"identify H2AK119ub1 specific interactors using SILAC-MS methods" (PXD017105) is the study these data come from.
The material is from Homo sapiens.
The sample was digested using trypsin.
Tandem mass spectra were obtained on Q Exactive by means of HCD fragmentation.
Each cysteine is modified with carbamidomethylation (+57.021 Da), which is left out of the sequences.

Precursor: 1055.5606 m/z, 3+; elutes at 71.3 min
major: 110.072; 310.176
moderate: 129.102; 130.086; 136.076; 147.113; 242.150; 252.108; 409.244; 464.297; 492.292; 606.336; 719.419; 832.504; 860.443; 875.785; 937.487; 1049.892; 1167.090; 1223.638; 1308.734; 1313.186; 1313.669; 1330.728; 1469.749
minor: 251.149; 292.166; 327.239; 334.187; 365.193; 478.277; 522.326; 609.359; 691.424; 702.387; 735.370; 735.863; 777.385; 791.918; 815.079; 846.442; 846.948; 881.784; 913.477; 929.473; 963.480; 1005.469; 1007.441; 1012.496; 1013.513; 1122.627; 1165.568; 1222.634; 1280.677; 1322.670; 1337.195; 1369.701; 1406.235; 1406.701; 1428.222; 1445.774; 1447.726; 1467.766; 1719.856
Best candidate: AGLLHNILPSQSTDLHHSVGTELLSLVYK, carrying a sodium ion in place of a proton (+21.982 Da) at an undetermined site - fairly high
Protein match: DNA-dependent protein kinase catalytic subunit (PRKDC, P78527)
Assigned peaks:
mz,ion
147.113,y1
310.176,y2
409.244,y3
522.326,y4
609.359,y5
1308.734,y12
1167.090,y21 2+
1223.638,y22 2+
1337.195,y24 2+
242.150,b3
492.292,b5
606.336,b6
719.419,b7
832.504,b8
735.370,b14 2+
791.918,b15 2+
860.443,b16 2+
1165.568,b22 2+
129.102,y1-H2O
130.086,y1-NH3
292.166,y2-H2O
702.387,b7-NH3
963.480,b18-H2O 2+
1013.513,b19-NH3 2+
1313.669,b25-NH3 2+
1369.701,b26-H2O 2+
464.297,a5
691.424,a7
1049.892,parent-NH3 3+
251.149,internal-LH
252.108,internal-HN
365.193,internal-LHN
478.277,internal-LLHN
110.072,imm. H
136.076,imm. Y